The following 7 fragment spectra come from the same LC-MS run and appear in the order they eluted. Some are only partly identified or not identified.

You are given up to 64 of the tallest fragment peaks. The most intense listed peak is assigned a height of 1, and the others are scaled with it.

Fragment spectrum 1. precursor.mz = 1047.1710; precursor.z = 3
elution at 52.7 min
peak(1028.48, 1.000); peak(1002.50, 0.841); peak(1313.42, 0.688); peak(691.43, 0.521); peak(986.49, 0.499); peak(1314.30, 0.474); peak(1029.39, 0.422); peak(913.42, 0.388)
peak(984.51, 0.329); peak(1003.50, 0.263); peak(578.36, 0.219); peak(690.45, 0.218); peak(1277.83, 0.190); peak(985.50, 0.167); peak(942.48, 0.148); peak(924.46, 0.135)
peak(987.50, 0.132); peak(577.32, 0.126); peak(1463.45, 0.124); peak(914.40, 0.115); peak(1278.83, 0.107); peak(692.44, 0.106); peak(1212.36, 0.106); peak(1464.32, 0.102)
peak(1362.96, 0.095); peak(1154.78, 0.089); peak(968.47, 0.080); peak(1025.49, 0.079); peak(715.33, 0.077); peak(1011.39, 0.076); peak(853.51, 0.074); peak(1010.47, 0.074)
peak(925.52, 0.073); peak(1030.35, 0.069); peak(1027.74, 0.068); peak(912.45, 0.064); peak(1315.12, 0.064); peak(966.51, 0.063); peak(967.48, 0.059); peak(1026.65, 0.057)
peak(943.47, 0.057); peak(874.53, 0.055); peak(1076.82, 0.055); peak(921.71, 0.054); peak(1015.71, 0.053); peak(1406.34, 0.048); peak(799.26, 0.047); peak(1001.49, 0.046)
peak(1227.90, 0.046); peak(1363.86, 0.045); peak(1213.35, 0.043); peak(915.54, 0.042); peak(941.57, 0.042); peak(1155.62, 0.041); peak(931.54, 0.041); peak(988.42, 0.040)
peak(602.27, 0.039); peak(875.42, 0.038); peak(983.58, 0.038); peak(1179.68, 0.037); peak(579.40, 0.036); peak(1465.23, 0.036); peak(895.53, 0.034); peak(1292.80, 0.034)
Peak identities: y8 1025.49 | y21++ 1154.78 | y22++ +D 1212.36 | y23++ +M 1277.83 | y24++ +A 1313.42 | y25++ +V 1362.96 | y26++ +S 1406.34 | y27++ +N 1463.45 | b7 715.33 | b10 +DGV 986.49 | b24++ 1227.90 | b10 isotope 987.50 | y8 isotope 1026.65
Sequence: VLNSVAMDGVVVIGEGEKDEAPMLYC(cam)GER with an M+2 precursor, 0.70; alternatively another sequence or form, 0.30
Observed mass: 3138.491 Da (M+2 peak)

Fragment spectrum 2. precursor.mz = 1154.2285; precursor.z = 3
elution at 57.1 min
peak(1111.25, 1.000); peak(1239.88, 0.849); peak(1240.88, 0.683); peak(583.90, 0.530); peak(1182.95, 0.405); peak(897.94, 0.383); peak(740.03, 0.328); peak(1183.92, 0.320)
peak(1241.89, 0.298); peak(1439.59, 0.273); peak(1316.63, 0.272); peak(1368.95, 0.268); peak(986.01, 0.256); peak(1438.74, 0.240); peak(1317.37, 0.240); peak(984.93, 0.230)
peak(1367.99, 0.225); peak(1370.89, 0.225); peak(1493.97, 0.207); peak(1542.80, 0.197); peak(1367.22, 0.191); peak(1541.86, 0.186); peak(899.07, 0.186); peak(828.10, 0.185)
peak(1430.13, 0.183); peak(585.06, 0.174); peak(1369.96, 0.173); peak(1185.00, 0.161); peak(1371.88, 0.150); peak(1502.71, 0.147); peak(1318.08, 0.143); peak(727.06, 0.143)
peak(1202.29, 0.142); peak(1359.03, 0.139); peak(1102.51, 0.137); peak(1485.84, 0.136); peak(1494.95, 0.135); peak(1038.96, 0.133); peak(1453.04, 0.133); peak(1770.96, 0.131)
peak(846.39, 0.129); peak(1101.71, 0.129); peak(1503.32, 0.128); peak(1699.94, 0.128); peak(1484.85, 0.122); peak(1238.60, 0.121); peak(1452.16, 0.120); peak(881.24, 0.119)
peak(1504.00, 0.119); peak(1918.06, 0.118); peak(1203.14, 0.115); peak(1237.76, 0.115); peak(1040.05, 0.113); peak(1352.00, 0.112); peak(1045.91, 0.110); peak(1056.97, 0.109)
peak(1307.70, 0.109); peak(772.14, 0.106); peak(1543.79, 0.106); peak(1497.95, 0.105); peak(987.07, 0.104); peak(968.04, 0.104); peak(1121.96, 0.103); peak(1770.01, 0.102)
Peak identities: y9 984.93 | y11 +PT 1182.95 | y12 +G 1239.88 | y13 +M 1370.89 | y14 +N 1484.85 | y15 +G 1541.86 | y23++ 1202.29 | y24++ +A 1237.76 | b11 986.01 | b12 +A 1056.97 | b16 1497.95 | b26++ 1238.60 | b31-H2O++ 1430.13 | b15-H2O or b29-H2O++ 1352.00 | b11 isotope 987.07 | y11 isotope 1183.92 | y12 isotope 1240.88 | y13 isotope 1371.88 | y14 isotope 1485.84 | y15 isotope 1542.80
Sequence: AVNGITGLTGTAVN(deam)VQAMAFGNMGPTSGTGVC(cam)FTR with an M+2 precursor, 0.40; alternatively AVNGITGLTGTAVNVQ(deam)AMAFGNMGPTSGTGVC(cam)FTR with an M+2 precursor, 0.25; alternatively AVNGITGLTGTAVNVQAMAFGN(deam)MGPTSGTGVC(cam)FTR with an M+2 precursor, 0.25
From protein: pyruvate, phosphate dikinase (CHLRE_17g734548v5, A0A2K3CR97); Observed mass: 3459.664 Da (M+2 peak)

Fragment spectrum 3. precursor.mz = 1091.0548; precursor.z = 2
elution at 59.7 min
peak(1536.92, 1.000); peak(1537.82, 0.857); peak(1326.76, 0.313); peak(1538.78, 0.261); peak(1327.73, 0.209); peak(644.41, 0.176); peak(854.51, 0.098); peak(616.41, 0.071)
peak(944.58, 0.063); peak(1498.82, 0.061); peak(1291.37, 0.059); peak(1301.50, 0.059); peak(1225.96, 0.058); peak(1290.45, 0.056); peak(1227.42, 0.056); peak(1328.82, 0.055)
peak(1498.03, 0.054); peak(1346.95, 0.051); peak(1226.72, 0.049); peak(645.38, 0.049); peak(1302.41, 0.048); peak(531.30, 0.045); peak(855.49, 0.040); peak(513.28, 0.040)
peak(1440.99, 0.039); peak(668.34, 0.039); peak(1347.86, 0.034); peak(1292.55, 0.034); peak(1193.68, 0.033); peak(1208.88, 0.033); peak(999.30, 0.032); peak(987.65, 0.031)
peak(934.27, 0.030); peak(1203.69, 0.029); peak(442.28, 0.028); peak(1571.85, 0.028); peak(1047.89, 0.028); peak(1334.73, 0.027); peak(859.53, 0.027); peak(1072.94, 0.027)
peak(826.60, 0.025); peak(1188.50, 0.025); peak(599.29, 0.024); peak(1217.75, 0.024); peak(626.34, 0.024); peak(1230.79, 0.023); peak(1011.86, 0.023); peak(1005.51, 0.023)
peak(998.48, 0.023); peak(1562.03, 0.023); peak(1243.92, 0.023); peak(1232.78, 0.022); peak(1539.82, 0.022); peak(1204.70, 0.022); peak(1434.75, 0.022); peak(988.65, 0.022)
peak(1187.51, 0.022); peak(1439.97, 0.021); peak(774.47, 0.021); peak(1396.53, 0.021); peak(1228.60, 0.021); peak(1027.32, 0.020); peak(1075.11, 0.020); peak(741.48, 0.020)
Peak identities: y7 859.53 | y8 +Q 987.65 | y11 +PEI 1326.76 | y12 +L 1439.97 | y13 +P 1536.92 | b5 531.30 | b6 +I 644.41 | b7 +P 741.48 | b8 +L 854.51 | b11 +PEI 1193.68 | b14 +QSY 1571.85 | b5-H2O 513.28 | b6-H2O 626.34 | a6 616.41 | a8 826.60 | b6 isotope 645.38 | b8 isotope 855.49 | y8 isotope 988.65 | y11 isotope 1327.73 | y13 isotope 1537.82
Sequence: AIEC(cam)GIPLPEIQSYIDSFK with an M+1 precursor, 0.99
Modifications: carbamidomethylation on C4; Backbone bonds with an ion: 7 of 18; From protein: aspartate--tRNA ligase (CHLRE_06g279150v5, A8J1X8); Observed mass: 2180.095 Da (M+1 peak)

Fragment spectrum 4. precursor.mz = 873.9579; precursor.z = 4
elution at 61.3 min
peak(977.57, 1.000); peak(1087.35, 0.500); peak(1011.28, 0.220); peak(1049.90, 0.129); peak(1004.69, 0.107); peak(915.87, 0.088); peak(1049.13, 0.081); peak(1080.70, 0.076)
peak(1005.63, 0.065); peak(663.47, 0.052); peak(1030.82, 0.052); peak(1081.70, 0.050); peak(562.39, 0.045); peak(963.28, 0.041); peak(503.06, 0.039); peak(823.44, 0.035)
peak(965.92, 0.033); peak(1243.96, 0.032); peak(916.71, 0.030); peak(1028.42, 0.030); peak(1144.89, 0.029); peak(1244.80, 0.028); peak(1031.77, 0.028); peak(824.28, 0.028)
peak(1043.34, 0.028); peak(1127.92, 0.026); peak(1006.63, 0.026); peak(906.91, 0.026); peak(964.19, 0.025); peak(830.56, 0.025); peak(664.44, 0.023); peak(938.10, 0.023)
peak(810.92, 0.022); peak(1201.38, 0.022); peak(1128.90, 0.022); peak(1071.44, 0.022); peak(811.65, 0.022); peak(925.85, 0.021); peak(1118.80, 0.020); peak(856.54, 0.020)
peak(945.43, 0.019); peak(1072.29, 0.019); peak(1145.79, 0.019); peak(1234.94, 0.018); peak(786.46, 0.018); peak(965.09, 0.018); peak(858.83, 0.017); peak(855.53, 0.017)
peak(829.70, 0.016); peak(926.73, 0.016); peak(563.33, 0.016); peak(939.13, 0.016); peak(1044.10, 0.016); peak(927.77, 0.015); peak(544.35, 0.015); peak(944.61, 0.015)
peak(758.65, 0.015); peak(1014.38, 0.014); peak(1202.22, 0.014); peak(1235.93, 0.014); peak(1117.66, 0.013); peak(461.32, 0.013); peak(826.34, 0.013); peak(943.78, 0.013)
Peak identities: y7 663.47 | y10++ +PMI 503.06 | y17++ 915.87 | y19++ +MV 1030.82 | y21++ +EV 1144.89 | y22++ +L 1201.38 | y29+++ 1049.13 | b5 562.39 | b22++ 1243.96 | y10 or b18++ 1004.69 | b5 isotope 563.33 | y7 isotope 664.44
Sequence: TMLDTPGPYLLEVMVPHIEHVLPMIPGGASFK with an M+3 precursor, 0.90
Modifications: none; Backbone bonds with an ion: 8 of 31; Observed mass: 3491.802 Da (M+3 peak)

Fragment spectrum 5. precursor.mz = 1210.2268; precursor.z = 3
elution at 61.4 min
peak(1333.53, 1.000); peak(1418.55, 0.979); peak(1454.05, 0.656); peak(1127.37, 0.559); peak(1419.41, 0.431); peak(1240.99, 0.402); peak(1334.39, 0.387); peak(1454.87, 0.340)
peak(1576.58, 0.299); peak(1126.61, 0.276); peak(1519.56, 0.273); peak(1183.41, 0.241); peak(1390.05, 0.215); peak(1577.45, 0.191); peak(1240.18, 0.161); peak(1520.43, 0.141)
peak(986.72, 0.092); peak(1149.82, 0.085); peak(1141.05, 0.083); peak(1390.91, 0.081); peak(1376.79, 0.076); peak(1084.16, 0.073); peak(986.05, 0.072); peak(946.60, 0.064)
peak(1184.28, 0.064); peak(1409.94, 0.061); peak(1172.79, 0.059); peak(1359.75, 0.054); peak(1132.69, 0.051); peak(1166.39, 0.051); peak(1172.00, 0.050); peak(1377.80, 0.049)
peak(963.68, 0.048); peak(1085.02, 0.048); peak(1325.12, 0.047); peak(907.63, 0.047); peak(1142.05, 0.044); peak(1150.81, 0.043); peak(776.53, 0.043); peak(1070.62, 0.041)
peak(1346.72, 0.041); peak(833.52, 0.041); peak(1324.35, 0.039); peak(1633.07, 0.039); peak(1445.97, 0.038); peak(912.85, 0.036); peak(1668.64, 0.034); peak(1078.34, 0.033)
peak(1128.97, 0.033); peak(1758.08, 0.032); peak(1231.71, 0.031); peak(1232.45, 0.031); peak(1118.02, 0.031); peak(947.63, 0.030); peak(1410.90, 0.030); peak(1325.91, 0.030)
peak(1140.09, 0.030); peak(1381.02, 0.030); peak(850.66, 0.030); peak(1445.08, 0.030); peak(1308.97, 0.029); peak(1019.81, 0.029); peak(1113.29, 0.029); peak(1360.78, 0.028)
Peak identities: y9 1070.62 | y15++ 912.85 | y16++ +F 986.72 | y19++ +PAI 1127.37 | y20++ +L 1183.41 | y21++ +N 1240.99 | y22++ +W 1333.53 | y24++ +GL 1418.55 | y25++ +A 1454.05 | y26++ +M 1519.56 | y27++ +N 1576.58 | b12 1376.79 | b10 or y30-H2O+++ 1149.82 | y23++ or b24++ 1390.05 | b12 isotope 1377.80
Sequence: YEALNMAGLWNLPAIFVC(cam)EN(deam)NHYGMGTAEWR, 0.30; alternatively YEALNMAGLWNLPAIFVC(cam)ENN(deam)HYGMGTAEWR, 0.30; alternatively YEALNMAGLWNLPAIFVC(cam)ENNHYGMGTAEWR with an M+1 precursor, 0.15; alternatively YEALNMAGLWN(deam)LPAIFVC(cam)ENNHYGMGTAEWR, 0.10
From protein: Pyruvate dehydrogenase E1 component subunit alpha (CHLRE_07g337650v5, A0A2K3DKC3); Observed mass: 3627.659 Da

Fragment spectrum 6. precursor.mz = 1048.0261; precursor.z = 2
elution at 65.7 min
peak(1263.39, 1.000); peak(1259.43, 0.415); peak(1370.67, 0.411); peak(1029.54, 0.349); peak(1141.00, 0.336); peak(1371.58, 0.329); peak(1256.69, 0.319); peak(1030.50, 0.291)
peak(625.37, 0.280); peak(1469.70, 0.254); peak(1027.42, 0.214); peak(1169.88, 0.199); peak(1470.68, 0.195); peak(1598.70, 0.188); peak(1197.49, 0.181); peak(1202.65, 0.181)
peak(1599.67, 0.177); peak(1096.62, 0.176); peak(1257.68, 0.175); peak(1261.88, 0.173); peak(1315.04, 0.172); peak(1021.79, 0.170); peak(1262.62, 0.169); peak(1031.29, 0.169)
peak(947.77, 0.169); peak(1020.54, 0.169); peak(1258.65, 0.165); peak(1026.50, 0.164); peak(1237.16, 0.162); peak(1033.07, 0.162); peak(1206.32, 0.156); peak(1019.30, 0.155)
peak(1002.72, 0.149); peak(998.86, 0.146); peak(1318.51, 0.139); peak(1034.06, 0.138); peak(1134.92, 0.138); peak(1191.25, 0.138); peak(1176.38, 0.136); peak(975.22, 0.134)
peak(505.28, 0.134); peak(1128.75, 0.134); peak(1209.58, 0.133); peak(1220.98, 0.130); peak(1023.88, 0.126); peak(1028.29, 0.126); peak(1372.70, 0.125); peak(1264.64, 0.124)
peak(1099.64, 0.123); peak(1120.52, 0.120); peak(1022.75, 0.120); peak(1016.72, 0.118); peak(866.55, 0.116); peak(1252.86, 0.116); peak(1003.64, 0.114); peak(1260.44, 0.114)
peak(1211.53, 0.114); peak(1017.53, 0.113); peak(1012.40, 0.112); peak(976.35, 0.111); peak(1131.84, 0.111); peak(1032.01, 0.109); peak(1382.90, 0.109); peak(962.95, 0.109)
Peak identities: y5 505.28 | y8 +DFV 866.55 | y10 +ET 1096.62 | y11 +C(cam) 1256.69 | y12 +N 1370.67 | y13 +V 1469.70 | y14 +E 1598.70 | b6 625.37 | y11 isotope 1257.68 | y12 isotope 1371.58 | y13 isotope 1470.68 | y14 isotope 1599.67
Sequence: LGVLLEVNC(cam)ETDFVAASEK with an M+1 precursor, 0.90
Modifications: carbamidomethylation on C9; Backbone bonds with an ion: 7 of 18; Observed mass: 2094.038 Da (M+1 peak)

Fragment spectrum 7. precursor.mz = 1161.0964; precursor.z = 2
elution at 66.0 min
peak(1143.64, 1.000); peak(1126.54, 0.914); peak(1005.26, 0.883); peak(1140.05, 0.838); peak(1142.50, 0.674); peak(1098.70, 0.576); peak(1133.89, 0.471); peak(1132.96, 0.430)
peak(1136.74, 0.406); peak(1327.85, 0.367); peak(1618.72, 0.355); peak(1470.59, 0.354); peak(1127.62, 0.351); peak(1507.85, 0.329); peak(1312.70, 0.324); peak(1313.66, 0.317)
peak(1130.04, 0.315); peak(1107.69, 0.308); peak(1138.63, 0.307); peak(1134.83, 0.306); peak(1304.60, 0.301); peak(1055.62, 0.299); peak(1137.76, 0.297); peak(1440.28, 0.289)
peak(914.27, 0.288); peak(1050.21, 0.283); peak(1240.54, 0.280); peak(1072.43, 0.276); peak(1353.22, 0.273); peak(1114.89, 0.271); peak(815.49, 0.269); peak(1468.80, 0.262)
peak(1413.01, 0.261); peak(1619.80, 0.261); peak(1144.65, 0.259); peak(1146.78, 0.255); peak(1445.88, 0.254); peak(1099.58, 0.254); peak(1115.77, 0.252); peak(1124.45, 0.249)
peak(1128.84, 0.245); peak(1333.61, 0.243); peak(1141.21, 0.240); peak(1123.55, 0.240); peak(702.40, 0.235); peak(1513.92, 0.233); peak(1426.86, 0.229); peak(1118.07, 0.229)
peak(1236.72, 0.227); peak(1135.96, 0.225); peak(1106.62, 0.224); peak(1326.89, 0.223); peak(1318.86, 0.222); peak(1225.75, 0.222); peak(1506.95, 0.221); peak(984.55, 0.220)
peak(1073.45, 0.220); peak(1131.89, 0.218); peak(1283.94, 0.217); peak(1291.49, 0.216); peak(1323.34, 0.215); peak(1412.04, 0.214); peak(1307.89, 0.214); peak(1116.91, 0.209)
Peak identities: y7 815.49 | y8 +V 914.27 | y10 +SA 1072.43 | y15 1618.72 | b7 or y6 702.40 | y10 isotope 1073.45 | y15 isotope 1619.80
Sequence: GLAITFVSSQEDSAVLNAVQDR with an M+1 precursor, 0.50; alternatively another sequence or form, 0.50
Observed mass: 2320.178 Da (M+1 peak)

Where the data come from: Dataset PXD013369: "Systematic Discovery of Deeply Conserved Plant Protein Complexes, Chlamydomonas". Taxon: Chlamydomonas reinhardtii. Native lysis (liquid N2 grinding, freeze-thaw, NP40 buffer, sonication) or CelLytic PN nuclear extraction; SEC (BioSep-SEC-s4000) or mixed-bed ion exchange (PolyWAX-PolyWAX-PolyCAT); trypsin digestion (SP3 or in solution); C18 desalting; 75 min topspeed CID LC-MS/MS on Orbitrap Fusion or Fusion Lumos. The sample: run type: fraction series; material: whole cells; fraction: 50. The digest was prepared with trypsin. Dissociation method: CID. Low-resolution MS/MS; allow 0.5 m/z on fragment masses.